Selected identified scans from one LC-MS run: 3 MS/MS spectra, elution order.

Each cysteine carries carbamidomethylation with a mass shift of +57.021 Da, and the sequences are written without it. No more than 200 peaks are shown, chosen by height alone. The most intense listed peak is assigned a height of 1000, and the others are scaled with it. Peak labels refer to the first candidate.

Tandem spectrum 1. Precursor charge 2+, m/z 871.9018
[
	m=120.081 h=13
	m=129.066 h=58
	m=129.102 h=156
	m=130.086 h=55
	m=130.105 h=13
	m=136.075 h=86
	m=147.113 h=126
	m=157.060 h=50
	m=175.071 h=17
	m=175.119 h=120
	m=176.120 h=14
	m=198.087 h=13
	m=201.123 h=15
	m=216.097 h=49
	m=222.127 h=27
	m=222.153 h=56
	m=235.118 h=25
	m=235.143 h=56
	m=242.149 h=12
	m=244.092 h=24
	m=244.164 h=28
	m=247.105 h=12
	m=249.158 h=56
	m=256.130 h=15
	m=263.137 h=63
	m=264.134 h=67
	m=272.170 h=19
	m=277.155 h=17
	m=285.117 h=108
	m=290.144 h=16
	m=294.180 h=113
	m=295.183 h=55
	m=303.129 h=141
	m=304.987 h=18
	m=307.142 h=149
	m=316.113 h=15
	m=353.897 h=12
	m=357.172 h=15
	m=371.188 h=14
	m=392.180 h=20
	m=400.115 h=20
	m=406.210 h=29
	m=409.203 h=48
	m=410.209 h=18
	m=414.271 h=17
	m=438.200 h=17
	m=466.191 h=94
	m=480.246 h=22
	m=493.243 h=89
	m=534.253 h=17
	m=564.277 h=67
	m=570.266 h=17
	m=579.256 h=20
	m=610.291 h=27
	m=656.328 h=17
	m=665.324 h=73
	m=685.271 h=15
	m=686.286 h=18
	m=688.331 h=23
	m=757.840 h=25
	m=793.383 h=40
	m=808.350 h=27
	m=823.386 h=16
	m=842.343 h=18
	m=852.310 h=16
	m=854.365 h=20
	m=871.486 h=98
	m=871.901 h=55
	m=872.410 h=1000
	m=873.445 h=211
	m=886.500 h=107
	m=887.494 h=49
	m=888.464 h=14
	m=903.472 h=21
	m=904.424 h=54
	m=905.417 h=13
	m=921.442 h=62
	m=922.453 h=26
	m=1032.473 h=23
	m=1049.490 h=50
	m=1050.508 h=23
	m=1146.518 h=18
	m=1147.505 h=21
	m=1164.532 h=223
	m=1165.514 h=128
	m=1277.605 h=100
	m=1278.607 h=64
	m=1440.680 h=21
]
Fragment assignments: 147.113 y1 +K; 307.142 y2 +C; 406.210 y3 +V; 493.243 y4 +S; 564.277 y5 +A; 665.324 y6 +T; 793.383 y7 +Q; 921.442 y8 +Q; 1049.490 y9 +Q; 1164.532 y10 +N(deam); 1277.605 y11 +L; 1440.680 y12 +Y; 175.071 b2 +SS; 303.129 b3 +Q; 466.191 b4 +Y; 129.102 y1-18; 130.086 y1-17; 904.424 y8-17; 1032.473 y9-17; 1146.518 y10-18; 1147.505 y10-17; 157.060 b2-18; 285.117 b3-18; 871.901 prec^2; 198.087 int. SQ-18; 216.097 int. SQ; 244.092 int. N(deam)Q; 249.158 int. YL-28; 277.155 int. YL; 357.172 int. LN(deam)Q; 392.180 int. YLN(deam); 136.075 imm. Y; 130.105 y1-18 13C; 922.453 y8 13C; 1278.607 y11 13C
Best match: SSQYLN(deam)QQQTASVCK
Match probability: 99%

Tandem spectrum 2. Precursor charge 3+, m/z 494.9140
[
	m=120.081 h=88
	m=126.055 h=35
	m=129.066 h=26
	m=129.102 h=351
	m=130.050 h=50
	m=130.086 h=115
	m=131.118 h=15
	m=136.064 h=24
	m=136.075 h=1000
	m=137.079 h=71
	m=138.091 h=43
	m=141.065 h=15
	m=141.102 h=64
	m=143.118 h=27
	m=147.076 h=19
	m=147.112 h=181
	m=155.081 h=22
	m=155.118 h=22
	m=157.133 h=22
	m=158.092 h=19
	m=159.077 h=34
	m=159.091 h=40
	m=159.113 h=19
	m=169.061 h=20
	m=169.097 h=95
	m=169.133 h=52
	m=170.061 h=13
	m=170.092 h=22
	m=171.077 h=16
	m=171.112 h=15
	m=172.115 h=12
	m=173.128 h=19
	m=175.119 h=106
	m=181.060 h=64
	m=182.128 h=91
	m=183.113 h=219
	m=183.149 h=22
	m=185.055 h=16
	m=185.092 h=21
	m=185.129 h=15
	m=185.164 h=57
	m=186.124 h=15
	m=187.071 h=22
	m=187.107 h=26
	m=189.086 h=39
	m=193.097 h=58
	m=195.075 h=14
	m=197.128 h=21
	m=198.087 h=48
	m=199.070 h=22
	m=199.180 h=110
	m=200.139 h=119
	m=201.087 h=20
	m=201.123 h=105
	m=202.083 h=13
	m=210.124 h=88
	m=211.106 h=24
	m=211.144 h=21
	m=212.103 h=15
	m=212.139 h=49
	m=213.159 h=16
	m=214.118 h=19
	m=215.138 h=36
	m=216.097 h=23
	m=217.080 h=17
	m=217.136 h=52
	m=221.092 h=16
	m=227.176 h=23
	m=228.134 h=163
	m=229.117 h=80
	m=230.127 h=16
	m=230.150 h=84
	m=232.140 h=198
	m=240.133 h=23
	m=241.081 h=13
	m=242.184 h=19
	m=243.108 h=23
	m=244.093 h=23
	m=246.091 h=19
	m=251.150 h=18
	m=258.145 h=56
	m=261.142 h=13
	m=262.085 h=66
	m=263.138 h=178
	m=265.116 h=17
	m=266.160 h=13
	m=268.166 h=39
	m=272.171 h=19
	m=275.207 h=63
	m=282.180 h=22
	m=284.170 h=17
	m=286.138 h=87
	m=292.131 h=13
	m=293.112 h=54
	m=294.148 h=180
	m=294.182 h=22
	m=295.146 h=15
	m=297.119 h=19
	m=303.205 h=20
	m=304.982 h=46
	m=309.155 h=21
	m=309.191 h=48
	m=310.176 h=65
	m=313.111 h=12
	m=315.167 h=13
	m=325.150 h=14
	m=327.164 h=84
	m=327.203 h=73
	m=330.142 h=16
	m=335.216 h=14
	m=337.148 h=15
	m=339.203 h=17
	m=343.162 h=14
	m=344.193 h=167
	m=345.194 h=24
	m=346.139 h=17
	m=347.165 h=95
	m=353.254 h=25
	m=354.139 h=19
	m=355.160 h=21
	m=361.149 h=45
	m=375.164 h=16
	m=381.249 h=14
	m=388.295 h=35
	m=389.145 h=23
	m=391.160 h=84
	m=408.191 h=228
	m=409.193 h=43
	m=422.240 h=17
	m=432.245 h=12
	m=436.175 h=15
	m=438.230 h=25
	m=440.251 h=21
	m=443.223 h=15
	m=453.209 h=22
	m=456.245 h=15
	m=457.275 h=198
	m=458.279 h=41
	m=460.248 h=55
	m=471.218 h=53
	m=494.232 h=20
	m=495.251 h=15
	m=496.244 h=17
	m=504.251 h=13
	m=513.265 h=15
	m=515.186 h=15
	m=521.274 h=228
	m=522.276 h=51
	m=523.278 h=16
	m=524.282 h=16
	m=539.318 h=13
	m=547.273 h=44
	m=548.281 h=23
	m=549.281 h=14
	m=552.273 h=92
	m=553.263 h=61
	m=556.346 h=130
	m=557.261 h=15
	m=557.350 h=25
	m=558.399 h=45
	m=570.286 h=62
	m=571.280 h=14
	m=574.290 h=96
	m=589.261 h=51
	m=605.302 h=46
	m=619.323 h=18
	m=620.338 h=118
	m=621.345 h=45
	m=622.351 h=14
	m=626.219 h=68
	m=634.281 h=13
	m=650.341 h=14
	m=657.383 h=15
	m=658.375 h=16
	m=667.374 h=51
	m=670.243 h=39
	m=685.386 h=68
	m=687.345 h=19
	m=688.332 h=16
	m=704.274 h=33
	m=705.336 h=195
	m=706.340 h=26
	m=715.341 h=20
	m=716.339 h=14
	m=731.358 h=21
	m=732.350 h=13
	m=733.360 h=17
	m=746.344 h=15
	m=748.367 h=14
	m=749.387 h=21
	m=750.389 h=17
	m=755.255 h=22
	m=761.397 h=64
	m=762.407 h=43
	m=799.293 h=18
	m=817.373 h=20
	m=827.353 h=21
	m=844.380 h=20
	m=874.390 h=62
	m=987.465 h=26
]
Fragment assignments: 147.112 y1 +K; 294.148 y2 +M(ox); 408.191 y3 +N; 521.274 y4 +L; 261.142 y4^2; 620.338 y5 +V; 749.387 y6 +E; 228.134 b2 +QV; 327.203 b3 +V; 456.245 b4 +E; 513.265 b5 +G; 570.286 b6 +G; 129.102 y1-18; 130.086 y1-17; 230.150 y2-64; 344.193 y3-64; 391.160 y3-17; 457.275 y4-64; 504.251 y4-17; 556.346 y5-64; 685.386 y6-64; 732.350 y6-17; 210.124 b2-18; 211.106 b2-17; 309.191 b3-18; 310.176 b3-17; 438.230 b4-18; 552.273 b6-18; 553.263 b6-17; 715.341 b7-18; 844.380 b8-18; 200.139 a2; 244.093 int. EGG; 286.138 int. VEG; 343.162 int. VEGG; 136.075 imm. Y; 137.079 imm. Y 13C; 345.194 y3-64 13C; 409.193 y3 13C; 458.279 y4-64 13C; 522.276 y4 13C; 523.278 y4 13C2; 557.350 y5-64 13C; 621.345 y5 13C; 622.351 y5 13C2; 716.339 b7-18 13C; 750.389 y6 13C
Best match: QVVEGGYEVLNM(ox)K as its M+1 isotope
Match probability: 99%

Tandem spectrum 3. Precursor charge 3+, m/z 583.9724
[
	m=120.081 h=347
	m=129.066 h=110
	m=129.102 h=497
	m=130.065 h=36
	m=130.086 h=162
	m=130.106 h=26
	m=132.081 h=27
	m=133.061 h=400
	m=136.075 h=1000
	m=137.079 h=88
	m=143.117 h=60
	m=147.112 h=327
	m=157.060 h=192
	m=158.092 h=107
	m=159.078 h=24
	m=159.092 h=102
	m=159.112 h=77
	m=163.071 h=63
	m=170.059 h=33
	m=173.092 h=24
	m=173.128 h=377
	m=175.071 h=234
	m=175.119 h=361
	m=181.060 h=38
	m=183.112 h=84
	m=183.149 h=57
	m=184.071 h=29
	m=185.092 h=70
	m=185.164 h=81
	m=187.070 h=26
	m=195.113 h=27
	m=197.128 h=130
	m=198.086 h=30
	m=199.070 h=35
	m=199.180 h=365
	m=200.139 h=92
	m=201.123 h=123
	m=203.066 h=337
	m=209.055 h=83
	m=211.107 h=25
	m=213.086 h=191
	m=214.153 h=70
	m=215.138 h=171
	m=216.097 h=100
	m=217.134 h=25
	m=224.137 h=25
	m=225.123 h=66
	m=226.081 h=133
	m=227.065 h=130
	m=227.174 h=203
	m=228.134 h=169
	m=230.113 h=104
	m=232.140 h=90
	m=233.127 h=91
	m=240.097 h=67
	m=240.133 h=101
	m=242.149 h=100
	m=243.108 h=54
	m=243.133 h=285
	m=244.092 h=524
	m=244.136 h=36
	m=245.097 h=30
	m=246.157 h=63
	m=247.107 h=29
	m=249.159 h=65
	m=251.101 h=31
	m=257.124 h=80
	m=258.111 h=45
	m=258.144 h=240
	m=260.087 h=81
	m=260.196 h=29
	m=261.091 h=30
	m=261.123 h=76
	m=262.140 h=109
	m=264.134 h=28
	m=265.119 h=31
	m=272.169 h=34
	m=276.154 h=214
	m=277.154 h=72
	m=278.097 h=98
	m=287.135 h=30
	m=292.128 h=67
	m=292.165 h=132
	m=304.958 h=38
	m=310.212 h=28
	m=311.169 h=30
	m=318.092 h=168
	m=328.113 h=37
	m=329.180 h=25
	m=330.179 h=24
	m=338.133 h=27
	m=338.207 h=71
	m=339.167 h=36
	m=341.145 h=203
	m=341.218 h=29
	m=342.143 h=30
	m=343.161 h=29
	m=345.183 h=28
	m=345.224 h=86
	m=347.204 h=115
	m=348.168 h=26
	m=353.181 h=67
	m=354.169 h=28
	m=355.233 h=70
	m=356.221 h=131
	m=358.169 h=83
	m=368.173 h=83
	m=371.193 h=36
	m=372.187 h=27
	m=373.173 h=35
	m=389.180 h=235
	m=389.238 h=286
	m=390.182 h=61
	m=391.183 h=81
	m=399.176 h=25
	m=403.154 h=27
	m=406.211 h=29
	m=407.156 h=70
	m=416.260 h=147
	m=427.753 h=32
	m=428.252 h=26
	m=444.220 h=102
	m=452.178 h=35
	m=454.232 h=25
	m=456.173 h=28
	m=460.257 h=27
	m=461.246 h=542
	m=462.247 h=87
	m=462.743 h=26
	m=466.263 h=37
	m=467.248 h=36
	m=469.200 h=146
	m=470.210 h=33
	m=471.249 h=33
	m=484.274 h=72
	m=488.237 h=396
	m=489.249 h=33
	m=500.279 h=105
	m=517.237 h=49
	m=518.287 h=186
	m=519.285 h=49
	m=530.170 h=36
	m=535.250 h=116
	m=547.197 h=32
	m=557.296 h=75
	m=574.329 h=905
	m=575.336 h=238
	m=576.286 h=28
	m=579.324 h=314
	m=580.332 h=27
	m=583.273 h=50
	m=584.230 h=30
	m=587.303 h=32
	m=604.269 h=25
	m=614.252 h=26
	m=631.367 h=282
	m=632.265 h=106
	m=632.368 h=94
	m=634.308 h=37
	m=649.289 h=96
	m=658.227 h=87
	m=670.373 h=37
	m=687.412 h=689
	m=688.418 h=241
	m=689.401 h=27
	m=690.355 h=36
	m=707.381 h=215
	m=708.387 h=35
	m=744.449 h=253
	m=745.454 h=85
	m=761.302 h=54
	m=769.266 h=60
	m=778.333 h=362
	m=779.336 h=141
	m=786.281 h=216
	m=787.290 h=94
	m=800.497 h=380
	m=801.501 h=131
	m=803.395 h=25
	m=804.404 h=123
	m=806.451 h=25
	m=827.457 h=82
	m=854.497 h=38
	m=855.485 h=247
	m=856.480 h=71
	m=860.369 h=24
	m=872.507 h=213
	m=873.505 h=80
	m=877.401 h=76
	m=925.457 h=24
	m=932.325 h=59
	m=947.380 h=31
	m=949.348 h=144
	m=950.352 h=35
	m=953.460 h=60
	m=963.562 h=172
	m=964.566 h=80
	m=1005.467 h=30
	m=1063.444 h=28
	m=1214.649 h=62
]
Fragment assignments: 147.112 y1 +K; 276.154 y2 +E; 389.238 y3 +I; 518.287 y4 +E; 631.367 y5 +L; 744.449 y6 +L; 872.507 y7 +Q; 1214.649 y10 +NEV; 244.092 b2 +DQ; 407.156 b3 +Y; 535.250 b4 +K; 649.289 b5 +N; 778.333 b6 +E; 877.401 b7 +V; 1005.467 b8 +Q; 129.102 y1-18; 130.086 y1-17; 258.144 y2-18; 854.497 y7-18; 855.485 y7-17; 427.753 y7-18^2; 226.081 b2-18; 227.065 b2-17; 517.237 b4-18; 632.265 b5-17; 761.302 b6-17; 860.369 b7-17; 216.097 a2; 341.218 int. VQL; 343.161 int. NEV; 355.233 int. QLL; 372.187 int. KNE; 484.274 int. QLLE; 136.075 imm. Y; 130.106 y1-18 13C; 137.079 imm. Y 13C; 245.097 b2 13C; 428.252 y7-18^2 13C; 632.368 y5 13C; 745.454 y6 13C; 779.336 b6 13C; 873.505 y7 13C
Best match: DQYKNEVQLLEIEK as its M+1 isotope
Match probability: 99%

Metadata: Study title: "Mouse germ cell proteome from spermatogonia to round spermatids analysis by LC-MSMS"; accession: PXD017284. The sample derives from Mus musculus. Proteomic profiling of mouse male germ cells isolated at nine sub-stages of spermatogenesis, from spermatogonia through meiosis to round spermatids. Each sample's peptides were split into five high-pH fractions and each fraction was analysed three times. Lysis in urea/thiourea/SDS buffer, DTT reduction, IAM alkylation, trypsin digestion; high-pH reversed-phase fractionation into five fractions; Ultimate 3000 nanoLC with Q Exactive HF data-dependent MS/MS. The proteins had been digested by trypsin. Spectra from Q Exactive HF, fragmentation method HCD.